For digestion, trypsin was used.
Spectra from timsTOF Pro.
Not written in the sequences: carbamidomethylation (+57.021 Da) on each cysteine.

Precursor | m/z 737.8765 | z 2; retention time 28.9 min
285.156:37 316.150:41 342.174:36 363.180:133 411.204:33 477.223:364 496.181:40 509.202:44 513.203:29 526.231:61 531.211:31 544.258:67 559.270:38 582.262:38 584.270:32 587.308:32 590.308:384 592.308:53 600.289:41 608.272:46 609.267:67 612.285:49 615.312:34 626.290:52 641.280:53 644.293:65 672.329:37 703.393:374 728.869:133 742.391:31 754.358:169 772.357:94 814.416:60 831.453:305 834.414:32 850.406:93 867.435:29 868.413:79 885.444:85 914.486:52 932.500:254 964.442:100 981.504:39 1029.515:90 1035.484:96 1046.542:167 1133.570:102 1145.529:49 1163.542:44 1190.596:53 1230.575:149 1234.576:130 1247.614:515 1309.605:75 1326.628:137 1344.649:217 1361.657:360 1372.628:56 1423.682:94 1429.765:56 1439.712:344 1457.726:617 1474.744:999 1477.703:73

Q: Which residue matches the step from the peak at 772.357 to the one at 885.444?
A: A residue mass of 113.084, that of leucine or isoleucine (L/I), matches the observed gap of 113.087.

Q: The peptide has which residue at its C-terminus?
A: R (arginine).

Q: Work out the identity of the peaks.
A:
- 363.180: y3 +GMR
- 477.223: y4 +N
- 590.308: y5 +L
- 703.393: y6 +L
- 831.453: y7 +Q
- 932.500: y8 +T
- 1046.542: y9 +N
- 1133.570: y10 +S
- 1190.596: y11 +G
- 1247.614: y12 +G
- 1361.657: y13 +N
- 285.156: b3 +ING
- 342.174: b4 +G
- 644.293: b7 +SNT
- 772.357: b8 +Q
- 885.444: b9 +L
- 814.416: y7-NH3
- 914.486: y8-H2O
- 1029.515: y9-NH3
- 1230.575: y12-NH3
- 615.312: y12-H2O++
- 672.329: y13-H2O++
- 411.204: b5-H2O
- 526.231: b6-NH3
- 626.290: b7-H2O
- 867.435: b9-H2O
- 868.413: b9-NH3
- 981.504: b10-NH3
- 728.869: parent-H2O++
- 1474.744: parent

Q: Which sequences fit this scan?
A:
1) INGGSNTQLLNGMR (99%)

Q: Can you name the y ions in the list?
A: y3, y4, y5, y6, y7, y8, y9, y10, y11, y12 and y13.

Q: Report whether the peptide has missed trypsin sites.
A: No.

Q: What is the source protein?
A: TonB-dependent receptor (BKM63_19530, A0A1J7BN65), residues 181 to 194; number of other genes with the same peptide: 1.

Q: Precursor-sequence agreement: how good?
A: Calculated m/z 737.8752 implies an error of +1.8 ppm.